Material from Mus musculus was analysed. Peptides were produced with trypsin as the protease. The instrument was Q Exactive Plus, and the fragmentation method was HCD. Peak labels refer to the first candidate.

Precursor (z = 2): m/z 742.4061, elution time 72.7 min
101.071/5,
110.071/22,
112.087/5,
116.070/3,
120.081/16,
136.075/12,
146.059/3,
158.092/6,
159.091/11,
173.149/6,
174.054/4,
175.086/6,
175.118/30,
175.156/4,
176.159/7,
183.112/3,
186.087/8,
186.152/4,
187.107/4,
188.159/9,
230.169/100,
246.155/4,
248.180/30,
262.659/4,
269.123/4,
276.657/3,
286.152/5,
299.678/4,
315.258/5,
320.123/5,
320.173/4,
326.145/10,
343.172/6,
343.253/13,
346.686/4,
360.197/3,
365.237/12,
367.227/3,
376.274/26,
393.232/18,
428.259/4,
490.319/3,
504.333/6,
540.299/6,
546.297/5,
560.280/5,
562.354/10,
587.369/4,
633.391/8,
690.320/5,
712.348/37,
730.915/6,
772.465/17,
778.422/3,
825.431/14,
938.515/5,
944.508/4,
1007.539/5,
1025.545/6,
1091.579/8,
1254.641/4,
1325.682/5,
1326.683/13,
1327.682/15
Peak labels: 175.118 is y1 +R, 360.197 is y3 +GQ, 546.297 is y5 +SV, 772.465 is y7 +II, 944.508 is y9 +GD, 1091.579 is y10 +F, 393.232 is b1 +[TMT6plex]-Y, 540.299 is b2 +F, 712.348 is b4 +GD, 825.431 is b5 +I, 938.515 is b6 +I, 1025.545 is b7 +S, 158.092 is y1-NH3, 286.152 is y2-NH3, 343.172 is y3-NH3, 1007.539 is b7-H2O, 365.237 is a1, 320.123 is int. FGD, 101.071 is imm Q, 112.087 is imm R-NH3, 120.081 is imm F, 136.075 is imm Y, 230.169 is whole tag
Top candidate: [TMT6plex]-YFGDIISVGQR [high]
Monoisotopic mass: 1482.8034 Da
Mass error: -3.9 ppm
Bond coverage: 8 of 10
Taxon: Mus musculus